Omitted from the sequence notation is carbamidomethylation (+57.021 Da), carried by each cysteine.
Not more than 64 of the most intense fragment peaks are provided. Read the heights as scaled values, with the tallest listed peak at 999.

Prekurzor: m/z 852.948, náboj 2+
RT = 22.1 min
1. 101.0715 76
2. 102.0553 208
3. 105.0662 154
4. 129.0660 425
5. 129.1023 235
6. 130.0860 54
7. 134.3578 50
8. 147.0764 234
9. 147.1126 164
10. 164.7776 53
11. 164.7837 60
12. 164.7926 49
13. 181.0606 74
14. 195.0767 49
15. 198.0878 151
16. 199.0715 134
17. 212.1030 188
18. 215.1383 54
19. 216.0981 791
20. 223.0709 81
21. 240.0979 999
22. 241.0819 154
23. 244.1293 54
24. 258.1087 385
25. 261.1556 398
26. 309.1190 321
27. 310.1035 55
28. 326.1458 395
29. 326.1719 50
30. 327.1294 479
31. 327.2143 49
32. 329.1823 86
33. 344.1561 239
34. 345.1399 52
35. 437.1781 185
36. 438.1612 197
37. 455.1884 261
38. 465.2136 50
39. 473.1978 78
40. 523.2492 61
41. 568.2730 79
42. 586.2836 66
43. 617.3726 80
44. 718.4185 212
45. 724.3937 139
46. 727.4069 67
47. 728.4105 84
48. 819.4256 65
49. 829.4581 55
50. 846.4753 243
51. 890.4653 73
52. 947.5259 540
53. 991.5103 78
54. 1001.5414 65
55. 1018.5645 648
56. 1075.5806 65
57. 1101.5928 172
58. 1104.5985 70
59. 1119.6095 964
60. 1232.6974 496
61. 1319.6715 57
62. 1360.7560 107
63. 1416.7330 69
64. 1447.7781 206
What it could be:
#1 EQSQLTATQTRTVNK	0.99
Modifications: none; Calculated mass: 1703.8802 Da; Share of listed intensity explained: 75%; Protein match: Pre-mRNA-processing-splicing factor 8 (Prpf8, Q99PV0); Protein positions: 2035-2049; Species: Mus musculus; Observed mass: 1703.881 Da
Fragment annotation: 101.0715 imm Q; 102.0553 a(1); 129.1023 y(1)-H2O; 130.0860 y(1)-NH3; 147.1126 y(1); 198.0878 internal QS-H2O; 215.1383 internal LT; 216.0981 internal QS; 240.0979 b(2)-H2O; 241.0819 b(2)-NH3; 244.1293 y(2)-NH3; 258.1087 b(2); 261.1556 y(2); 326.1458 internal QSQ-H2O; 327.1294 b(3)-H2O; 329.1823 internal SQL; 344.1561 internal QSQ; 345.1399 b(3); 455.1884 b(4)-H2O; 473.1978 b(4); 568.2730 b(5)-H2O; 586.2836 b(5); 617.3726 y(5); 718.4185 y(6); 724.3937 y(13)^2; 829.4581 y(7)-NH3; 846.4753 y(7); 947.5259 y(8); 1001.5414 y(9)-NH3; 1018.5645 y(9); 1101.5928 y(10)-H2O; 1119.6095 y(10); 1232.6974 y(11); 1360.7560 y(12); 1447.7781 y(13)

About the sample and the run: The biological material was derived from Mus musculus. Sample conditions: fraction: SAX fraction pH 11. The protein sample was treated with trypsin for digestion. The fragmentation method was HCD.